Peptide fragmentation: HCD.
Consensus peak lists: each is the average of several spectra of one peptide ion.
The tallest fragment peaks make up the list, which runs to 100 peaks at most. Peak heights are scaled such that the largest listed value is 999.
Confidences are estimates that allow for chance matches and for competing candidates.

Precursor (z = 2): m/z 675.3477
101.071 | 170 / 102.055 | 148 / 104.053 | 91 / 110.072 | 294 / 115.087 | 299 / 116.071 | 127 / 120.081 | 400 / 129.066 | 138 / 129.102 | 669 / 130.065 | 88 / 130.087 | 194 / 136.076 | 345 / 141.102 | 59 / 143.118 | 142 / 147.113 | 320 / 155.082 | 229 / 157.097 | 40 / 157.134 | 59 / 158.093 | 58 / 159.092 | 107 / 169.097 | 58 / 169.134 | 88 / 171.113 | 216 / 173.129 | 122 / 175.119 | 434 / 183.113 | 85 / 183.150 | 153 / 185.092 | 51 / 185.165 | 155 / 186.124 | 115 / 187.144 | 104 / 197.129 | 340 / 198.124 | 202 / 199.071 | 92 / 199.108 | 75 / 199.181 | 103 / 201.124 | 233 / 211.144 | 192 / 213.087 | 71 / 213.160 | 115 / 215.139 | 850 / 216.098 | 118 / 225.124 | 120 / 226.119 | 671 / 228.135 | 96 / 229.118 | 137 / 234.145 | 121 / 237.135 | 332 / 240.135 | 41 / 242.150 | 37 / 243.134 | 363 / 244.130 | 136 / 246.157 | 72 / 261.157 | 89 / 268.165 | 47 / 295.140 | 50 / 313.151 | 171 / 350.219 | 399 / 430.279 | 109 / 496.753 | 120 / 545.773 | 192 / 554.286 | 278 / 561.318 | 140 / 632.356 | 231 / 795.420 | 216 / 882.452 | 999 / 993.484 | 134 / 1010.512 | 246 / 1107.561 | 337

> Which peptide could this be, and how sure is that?
EIPQSYAMAIAR (high, 99%)

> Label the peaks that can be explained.
175.119: y1
246.157: y2
430.279: y4
561.318: y5
632.356: y6
795.420: y7
882.452: y8
1010.512: y9
1107.561: y10
554.286: y10++
243.134: b2
158.093: y1-NH3
993.484: y9-NH3
496.753: y9-H2O++
545.773: y10-NH3++
225.124: b2-H2O
102.055: a1
215.139: a2
295.140: PQS-H2O internal
313.151: PQS internal
101.071: immonium Q
104.053: immonium M
136.076: immonium Y

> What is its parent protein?
Soluble lytic murein transglycosylase (slt, P0AGC3), residues 492 to 503.

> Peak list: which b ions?
b2.

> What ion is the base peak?
m/z 882.452 represents y8, namely the last 8 residues (SYAMAIAR), charge 1+.